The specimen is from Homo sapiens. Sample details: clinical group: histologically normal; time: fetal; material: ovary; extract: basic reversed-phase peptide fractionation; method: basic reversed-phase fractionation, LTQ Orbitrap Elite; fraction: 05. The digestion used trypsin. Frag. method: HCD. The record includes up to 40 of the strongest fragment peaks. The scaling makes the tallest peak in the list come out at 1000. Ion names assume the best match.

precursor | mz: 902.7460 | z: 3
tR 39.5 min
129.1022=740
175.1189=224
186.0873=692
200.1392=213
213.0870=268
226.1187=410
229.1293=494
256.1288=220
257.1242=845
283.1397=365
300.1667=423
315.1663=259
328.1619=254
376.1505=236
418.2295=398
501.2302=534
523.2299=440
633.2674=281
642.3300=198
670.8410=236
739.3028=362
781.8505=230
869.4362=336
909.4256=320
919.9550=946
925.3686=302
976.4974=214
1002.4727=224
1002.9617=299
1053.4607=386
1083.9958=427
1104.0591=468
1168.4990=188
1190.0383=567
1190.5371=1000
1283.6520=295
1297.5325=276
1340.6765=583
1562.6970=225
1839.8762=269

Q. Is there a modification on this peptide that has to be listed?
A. Yes, this peptide carries carbamidomethylation on C24.

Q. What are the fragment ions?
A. 175.1189: y1 +R, 523.2299: y4 +TSC(+57.02), 739.3028: y6 +TD, 925.3686: y8 +AD, 1053.4607: y9 +K, 1168.4990: y10 +D, 1297.5325: y11 +E, 1562.6970: y13 +HK, 781.8505: y13++, 909.4256: y16++ +ALA, 1002.4727: y17++ +W, 1083.9958: y18++ +Y, 1190.0383: y20++ +PD, 186.0873: b3 +AGG, 257.1242: b4 +A, 328.1619: b5 +A, 229.1293: a4, 300.1667: a5, 315.1663: int(DKA), 376.1505: int(PDY), 633.2674: int(PDYWA), 1190.5371: y20++ iso1

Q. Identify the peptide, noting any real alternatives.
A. {"AGGAAPDYWALAHKEDKADTDTSC(+57.02)R": "very high, 99%"}
Probable co-eluting peptide: ADAKDPASLPQC(+57.02)LGPGC(+57.02)VRPAQPSSK/3 at m/z 903.12, with 418.2295: y4, 501.2302: b5, 869.4362: b9, 1283.6520: y12, 1340.6765: y13